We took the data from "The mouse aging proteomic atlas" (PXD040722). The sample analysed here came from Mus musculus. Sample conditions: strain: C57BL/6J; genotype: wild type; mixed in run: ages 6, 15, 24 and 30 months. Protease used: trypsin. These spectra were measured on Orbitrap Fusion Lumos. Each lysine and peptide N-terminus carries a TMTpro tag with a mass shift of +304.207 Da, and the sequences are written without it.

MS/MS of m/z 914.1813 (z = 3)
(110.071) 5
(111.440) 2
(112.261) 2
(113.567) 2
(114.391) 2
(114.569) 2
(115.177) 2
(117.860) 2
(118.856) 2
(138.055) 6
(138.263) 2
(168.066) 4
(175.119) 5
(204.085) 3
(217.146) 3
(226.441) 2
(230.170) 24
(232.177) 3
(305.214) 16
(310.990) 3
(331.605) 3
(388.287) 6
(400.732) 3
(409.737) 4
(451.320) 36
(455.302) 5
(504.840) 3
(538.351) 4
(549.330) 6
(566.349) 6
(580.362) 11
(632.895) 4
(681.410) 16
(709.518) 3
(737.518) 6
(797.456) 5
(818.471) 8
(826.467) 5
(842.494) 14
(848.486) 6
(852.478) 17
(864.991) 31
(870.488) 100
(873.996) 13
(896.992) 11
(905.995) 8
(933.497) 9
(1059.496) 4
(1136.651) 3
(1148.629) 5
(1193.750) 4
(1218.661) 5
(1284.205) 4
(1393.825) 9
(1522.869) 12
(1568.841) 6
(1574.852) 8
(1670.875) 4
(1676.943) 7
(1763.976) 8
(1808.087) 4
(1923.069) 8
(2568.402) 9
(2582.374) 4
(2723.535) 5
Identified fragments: y1 +K 451.320; y2 +E 580.362; y3 +T 681.410; y4 +H 818.471; y4 2+ 409.737; y5 +D 933.497; y8 +ATI 1218.661; b1 +K 737.518; b3 2+ +AT 455.302; b4 2+ +V 504.840; b6 +GQ 1193.750; b7 2+ +A 632.895; b8 +E 1393.825; b9 +E 1522.869; b10 2+ +A 797.456; b13 +TID 1923.069; y4-H2O 2+ 400.732; b11-H2O 1676.943; a1 709.518; Imm-H 110.071; whole tag 305.214
Peptide: KATVGQAEEATIDHTEK
Probability: 99%
Next best: none
Calculated monoisotopic mass: 2739.5225 Da
Precursor error: -0.1 ppm
Cleavages seen: 13 of 16
Protein: A-kinase anchor protein 5 (Akap5, D3YVF0)